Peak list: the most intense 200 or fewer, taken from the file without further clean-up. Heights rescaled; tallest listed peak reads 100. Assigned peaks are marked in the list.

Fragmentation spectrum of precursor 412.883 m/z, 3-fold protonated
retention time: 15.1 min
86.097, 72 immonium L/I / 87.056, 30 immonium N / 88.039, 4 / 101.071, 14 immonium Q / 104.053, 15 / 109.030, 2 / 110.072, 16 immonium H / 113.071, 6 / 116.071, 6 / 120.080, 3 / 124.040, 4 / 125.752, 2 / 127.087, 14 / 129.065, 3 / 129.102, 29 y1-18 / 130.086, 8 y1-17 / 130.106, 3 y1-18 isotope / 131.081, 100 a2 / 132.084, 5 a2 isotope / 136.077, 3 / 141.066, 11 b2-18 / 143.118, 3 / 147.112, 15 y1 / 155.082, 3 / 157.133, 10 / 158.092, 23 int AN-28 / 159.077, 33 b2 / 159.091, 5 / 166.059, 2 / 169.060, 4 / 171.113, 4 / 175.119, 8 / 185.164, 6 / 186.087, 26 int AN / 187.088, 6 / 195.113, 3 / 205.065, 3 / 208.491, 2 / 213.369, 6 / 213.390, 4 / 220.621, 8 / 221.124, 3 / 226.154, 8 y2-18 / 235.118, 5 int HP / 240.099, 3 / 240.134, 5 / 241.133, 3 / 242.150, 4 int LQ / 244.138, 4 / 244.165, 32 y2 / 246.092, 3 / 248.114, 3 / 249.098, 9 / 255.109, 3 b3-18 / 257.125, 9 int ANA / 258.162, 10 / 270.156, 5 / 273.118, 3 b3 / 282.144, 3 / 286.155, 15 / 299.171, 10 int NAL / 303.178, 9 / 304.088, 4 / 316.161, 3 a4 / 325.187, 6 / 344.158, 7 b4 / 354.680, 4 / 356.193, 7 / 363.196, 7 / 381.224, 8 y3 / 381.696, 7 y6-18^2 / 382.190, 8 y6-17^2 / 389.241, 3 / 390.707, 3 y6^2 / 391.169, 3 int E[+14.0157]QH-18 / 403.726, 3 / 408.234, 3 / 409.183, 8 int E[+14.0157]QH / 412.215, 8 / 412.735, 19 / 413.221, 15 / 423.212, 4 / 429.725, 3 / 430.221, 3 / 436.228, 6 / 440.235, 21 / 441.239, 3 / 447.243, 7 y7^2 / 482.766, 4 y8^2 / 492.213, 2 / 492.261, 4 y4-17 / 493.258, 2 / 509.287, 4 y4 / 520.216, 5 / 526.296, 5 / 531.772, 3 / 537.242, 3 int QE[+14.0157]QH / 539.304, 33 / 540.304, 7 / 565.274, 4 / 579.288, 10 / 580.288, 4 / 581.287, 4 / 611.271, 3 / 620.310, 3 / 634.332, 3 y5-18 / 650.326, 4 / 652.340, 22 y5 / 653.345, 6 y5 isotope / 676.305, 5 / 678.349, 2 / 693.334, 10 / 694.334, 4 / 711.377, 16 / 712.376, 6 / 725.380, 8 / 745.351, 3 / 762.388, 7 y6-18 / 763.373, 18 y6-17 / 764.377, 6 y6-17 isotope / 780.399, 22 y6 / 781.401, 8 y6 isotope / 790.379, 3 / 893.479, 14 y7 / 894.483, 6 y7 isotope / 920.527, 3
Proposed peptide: SANALQE[+14.0157]QHPK [good, 90%]
Calculated monoisotopic mass: 1235.6258 Da | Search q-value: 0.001

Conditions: This one is from Maribacter sp. MAR_2009_72. Protease for the digest: trypsin. The measurements used Q Exactive HF as the mass spectrometer and HCD for fragmentation.